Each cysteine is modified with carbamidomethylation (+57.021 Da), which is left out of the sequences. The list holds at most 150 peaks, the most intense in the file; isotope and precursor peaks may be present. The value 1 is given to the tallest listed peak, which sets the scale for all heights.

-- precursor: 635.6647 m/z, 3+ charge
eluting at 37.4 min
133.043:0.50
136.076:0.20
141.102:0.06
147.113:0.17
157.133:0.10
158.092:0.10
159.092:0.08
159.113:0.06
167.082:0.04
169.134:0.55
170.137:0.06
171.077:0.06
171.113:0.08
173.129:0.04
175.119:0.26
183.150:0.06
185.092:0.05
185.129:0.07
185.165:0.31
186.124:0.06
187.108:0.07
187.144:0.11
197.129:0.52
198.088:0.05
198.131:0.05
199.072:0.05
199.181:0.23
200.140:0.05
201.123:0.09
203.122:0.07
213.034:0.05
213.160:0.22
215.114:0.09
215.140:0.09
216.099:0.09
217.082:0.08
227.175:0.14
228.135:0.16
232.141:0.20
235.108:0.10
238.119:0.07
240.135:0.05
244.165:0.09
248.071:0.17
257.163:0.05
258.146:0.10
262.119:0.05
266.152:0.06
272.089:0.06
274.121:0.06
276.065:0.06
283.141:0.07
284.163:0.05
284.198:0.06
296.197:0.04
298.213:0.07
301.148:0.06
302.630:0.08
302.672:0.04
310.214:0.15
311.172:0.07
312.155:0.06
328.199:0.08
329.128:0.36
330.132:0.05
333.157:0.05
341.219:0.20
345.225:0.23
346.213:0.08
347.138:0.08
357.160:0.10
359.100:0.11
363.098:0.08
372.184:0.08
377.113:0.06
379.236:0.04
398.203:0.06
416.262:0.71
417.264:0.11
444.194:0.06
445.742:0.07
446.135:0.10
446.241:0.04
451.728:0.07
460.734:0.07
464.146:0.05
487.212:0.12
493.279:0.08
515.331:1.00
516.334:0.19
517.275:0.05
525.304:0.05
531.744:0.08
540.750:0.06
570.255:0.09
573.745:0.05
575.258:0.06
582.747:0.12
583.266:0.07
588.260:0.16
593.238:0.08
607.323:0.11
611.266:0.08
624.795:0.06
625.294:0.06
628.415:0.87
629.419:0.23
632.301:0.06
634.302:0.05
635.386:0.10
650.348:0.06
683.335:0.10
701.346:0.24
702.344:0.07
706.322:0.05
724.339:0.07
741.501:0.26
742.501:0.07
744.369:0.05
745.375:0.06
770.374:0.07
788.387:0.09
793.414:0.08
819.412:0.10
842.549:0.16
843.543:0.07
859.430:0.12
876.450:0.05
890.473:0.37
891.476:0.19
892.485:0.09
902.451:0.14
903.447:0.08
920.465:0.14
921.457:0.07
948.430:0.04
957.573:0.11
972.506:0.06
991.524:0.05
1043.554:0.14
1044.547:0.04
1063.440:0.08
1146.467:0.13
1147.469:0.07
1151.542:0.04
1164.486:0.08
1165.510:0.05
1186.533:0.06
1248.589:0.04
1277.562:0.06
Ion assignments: 175.119 y1 | 232.141 y2 | 345.225 y3 | 416.262 y4 | 515.331 y5 | 628.415 y6 | 741.501 y7 | 842.549 y8 | 957.573 y9 | 301.148 b3 | 372.184 b4 | 487.212 b5 | 588.260 b6 | 701.346 b7 | 788.387 b8 | 1063.440 b10 | 1164.486 b11 | 582.747 b11++ | 1277.562 b12 | 745.375 b14++ | 158.092 y1-NH3 | 215.114 y2-NH3 | 328.199 y3-NH3 | 650.348 y12-H2O++ | 283.141 b3-H2O | 235.108 b5-H2O++ | 570.255 b6-H2O | 683.335 b7-H2O | 770.374 b8-H2O | 1146.467 b11-H2O | 573.745 b11-H2O++ | 157.133 internal-AI-CO | 171.113 internal-VA | 173.129 internal-IS-CO | 185.129 internal-AI | 185.165 internal-LV-CO | 186.124 internal-GK | 187.144 internal-TI-CO | 197.129 internal-TI-H2O | 199.072 internal-DT-H2O | 199.181 internal-LL-CO | 200.140 internal-KA | 201.123 internal-IS | 213.160 internal-LV | 215.140 internal-TI | 217.082 internal-DT | 227.175 internal-LL | 248.071 internal-SC | 257.163 internal-GKA | 276.065 internal-CD | 284.198 internal-LVA | 341.219 internal-VAIG | 359.100 internal-CDT-H2O | 363.098 internal-SCD | 377.113 internal-CDT | 464.146 internal-SCDT | 133.043 imm C(cam) | 198.131 internal-TI-H2O iso1 | 417.264 y4 iso1 | 516.334 y5 iso1 | 629.419 y6 iso1 | 702.344 b7 iso1 | 742.501 y7 iso1 | 1147.469 b11-H2O iso1
Top candidate: DGKADTISCDTLLVAIGR
P(correct): 99%
Modifications: only the fixed ones
Chemical formula: C79H137N23O29S
Mass error: +2.6 ppm
Share of listed intensity explained: 58%
Protein's organism: Echinococcus multilocularis
Measured neutral mass: 1903.972 Da

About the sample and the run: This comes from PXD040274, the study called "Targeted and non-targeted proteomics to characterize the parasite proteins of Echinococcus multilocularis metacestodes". The sample analysed here came from Echinococcus multilocularis. Sample details: material: metacestode vesicle tissue; method: nanoLC C18, Q Exactive, data-dependent label-free. Protease for the digest: trypsin. Fragmentation technique: HCD.